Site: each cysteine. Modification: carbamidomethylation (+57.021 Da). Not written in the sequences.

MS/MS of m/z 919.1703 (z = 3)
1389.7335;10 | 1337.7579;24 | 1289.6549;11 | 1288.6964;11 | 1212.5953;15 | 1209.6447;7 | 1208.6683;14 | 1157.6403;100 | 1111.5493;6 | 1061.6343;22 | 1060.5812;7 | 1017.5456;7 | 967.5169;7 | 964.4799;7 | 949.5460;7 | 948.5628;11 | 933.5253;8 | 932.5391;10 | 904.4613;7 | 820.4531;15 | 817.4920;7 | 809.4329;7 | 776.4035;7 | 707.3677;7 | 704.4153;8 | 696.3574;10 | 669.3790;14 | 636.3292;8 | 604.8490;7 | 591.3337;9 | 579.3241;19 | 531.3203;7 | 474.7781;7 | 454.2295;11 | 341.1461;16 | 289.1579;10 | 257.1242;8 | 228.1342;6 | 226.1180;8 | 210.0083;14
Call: KLPPDVQVALFSATMPQDILELTTK
Certainty: strong, 90%
Not ruled out: n/a
Mods: none; Chemical formula: C125H207N29O38S; Monoisotopic mass: 2754.4878 Da; Error: +0.5 ppm; Matched intensity: 62%; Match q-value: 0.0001; Source protein: RNA helicase (TGGT1_250770, A0A125YLG0); Precursor neutral mass: 2754.489 Da; Stretches of unproven order: K1-A9, S12-A13, E21-K25
Peak annotations: 226.1180 -> int. PQ, 228.1342 -> int. VQ, 341.1461 -> int. PQD, 454.2295 -> int. PQDI, 474.7781 -> b(9)++, 531.3203 -> b(10)++, 579.3241 -> y(10)++, 591.3337 -> y(5), 604.8490 -> b(11)++, 636.3292 -> y(11)-NH3++, 696.3574 -> int. PQDILE, 704.4153 -> y(6), 817.4920 -> y(7), 904.4613 -> y(16)++, 932.5391 -> y(8), 948.5628 -> b(9), 1017.5456 -> b(19)-H2O++, 1060.5812 -> y(9), 1061.6343 -> b(10), 1157.6403 -> y(10), 1288.6964 -> y(11), 1389.7335 -> y(12)

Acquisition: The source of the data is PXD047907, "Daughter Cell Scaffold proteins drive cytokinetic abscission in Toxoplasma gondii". Organism(s): Toxoplasma gondii GT1. Sample conditions: material: tachyzoites. The protease here was trypsin. Tandem mass spectra were obtained on Q Exactive.